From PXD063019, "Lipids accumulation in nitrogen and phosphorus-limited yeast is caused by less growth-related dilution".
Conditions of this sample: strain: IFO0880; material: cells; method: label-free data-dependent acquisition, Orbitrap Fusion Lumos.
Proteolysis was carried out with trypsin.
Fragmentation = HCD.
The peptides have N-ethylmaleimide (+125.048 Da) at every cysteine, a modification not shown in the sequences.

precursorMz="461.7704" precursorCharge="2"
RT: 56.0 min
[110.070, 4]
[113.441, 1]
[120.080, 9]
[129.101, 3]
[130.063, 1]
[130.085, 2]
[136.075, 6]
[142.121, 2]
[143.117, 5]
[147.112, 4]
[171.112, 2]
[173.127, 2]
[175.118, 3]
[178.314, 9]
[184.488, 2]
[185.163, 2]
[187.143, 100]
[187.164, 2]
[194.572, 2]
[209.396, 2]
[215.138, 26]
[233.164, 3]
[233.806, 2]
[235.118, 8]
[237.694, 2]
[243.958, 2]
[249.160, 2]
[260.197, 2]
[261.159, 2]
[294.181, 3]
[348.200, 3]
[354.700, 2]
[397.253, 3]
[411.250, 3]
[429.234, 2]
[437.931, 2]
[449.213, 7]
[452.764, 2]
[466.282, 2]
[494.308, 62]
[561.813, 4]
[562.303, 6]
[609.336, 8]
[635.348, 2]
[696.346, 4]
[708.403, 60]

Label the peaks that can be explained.
147.11 = y1 +K, 260.20 = y2 +I, 397.25 = y3 +H, 494.31 = y4 +P, 609.34 = y5 +D, 708.40 = y6 +V, 354.70 = y6^2+, 411.25 = y7^2+ +I, 215.14 = b2 +TI, 429.23 = b4 +VD, 129.10 = y1-H2O, 130.09 = y1-NH3, 187.14 = a2, 452.76 = precursor-H2O^2+, 235.12 = int. PH, 348.20 = int. PHI, 449.21 = int. VDPH, 110.07 = immonium H

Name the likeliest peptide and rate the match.
1. TIVDPHIK, probability 99%

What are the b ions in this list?
b2 and b4.

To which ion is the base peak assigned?
m/z 187.143 is a2: the first 2 residues (TI), charge 1+, minus CO.

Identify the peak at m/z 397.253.
That's y3 at m/z 397.253, in other words the last 3 residues (HIK), charge 1+.

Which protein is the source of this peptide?
Glucosidase 2 subunit beta (Rt10032_c09g3854, A0A511KHI9, Rhodotorula toruloides), residues 494 to 501; it is shared, with other genes numbering 2.